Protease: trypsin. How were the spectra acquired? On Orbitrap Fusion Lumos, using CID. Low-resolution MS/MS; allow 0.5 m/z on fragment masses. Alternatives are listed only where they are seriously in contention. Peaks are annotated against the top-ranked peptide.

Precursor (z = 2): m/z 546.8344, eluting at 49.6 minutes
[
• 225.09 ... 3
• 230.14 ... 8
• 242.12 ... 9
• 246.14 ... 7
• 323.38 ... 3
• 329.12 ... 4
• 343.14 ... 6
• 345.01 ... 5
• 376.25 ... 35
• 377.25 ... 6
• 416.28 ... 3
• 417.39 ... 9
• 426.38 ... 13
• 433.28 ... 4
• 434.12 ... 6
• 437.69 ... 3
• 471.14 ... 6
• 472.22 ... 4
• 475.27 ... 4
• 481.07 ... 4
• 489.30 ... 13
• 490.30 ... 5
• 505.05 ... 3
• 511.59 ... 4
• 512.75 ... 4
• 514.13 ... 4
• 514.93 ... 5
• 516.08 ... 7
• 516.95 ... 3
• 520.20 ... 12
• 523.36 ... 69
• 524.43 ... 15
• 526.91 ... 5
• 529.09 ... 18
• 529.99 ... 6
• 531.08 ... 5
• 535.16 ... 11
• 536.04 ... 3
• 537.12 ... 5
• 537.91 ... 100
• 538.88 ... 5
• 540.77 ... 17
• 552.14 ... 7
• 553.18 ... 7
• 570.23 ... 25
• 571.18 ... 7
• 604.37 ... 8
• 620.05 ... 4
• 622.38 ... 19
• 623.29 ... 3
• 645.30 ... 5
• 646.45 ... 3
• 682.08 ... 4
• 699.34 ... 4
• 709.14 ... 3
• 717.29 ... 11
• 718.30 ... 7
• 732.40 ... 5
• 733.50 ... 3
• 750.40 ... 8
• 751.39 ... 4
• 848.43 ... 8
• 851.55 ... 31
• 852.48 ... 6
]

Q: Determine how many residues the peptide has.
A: The peptide has 7 residues.

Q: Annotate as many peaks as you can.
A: 376.25 is y(1) | 523.36 is y(2) | 622.38 is y(3) | 750.40 is y(4) | 851.55 is y(5) | 426.38 is y(5)++ | 242.12 is b(2) | 343.14 is b(3) | 471.14 is b(4) | 570.23 is b(5) | 717.29 is b(6) | 604.37 is y(3)-H2O | 417.39 is y(5)-H2O++ | 225.09 is b(2)-NH3 | 553.18 is b(5)-NH3 | 699.34 is b(6)-H2O | 537.91 is parent-H2O++ | 377.25 is y(1) M+1 | 524.43 is y(2) M+1 | 571.18 is b(5) M+1 | 623.29 is y(3) M+1 | 751.39 is y(4) M+1 | 852.48 is y(5) M+1

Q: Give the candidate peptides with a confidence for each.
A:
- LQTQVFK(+229.16), probability 0.99

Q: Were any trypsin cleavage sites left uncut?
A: No, none.

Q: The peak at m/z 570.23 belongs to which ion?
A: Peak at m/z 570.23, assigned b(5): the first 5 residues (LQTQV), charge 1+.

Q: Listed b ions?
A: b2, b3, b4, b5 and b6.